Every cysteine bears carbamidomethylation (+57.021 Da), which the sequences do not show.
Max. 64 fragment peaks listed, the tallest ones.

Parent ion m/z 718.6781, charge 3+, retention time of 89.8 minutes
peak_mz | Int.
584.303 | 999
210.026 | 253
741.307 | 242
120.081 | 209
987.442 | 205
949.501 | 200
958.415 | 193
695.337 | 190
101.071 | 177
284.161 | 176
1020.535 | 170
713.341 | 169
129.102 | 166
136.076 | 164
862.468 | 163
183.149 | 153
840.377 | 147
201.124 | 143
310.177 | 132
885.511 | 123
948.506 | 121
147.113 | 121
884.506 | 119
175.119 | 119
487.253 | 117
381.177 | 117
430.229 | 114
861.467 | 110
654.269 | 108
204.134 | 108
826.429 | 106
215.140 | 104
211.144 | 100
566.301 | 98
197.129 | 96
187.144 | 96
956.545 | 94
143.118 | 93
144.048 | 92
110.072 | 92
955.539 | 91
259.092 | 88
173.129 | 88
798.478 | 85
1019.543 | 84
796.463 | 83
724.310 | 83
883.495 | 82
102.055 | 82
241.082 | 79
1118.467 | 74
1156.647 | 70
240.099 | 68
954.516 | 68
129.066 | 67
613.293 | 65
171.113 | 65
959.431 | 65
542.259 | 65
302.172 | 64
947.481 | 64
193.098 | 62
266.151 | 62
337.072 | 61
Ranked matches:
#1 GAQDGLATVEEEQLEPGPEGK - very strong
Elemental formula: C90H144N24O37 | Calculated monoisotopic mass: 2153.0124 Da | Precursor mass error: +0.0 ppm | Bond coverage: 10 of 20 | From protein: Class II aldolase/adducin N-terminal domain-containing protein (DPMN_165753, A0A9D4ITJ5) | Residues: 446-466 | Measured neutral mass: 2153.012 Da
Fragment matches: 584.303 [y6] | 695.337 [y7-18] | 101.071 [a2] | 713.341 [y7] | 129.102 [y1-18] | 147.113 [y1] | 487.253 [y5] | 381.177 [int(EPGP)] | 430.229 [y4] | 204.134 [y2] | 826.429 [y8] | 102.055 [imm. E] | 240.099 [b3-17] | 129.066 [b2] | 613.293 [b7] | 542.259 [b6]
Likely also present: GICFHSQQPLFVSGGDDYK [z=3] - 171.113 [b2] | 310.177 [y2] | 654.269 [y6] | 741.307 [y7] | 840.377 [y8] | 958.415 [b8] | 987.442 [y9]

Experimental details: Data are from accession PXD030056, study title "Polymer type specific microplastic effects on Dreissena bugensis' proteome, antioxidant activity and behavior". Material from Dreissena rostriformis bugensis was analysed. Enzyme: trypsin. MS instrument: Q Exactive HF-X.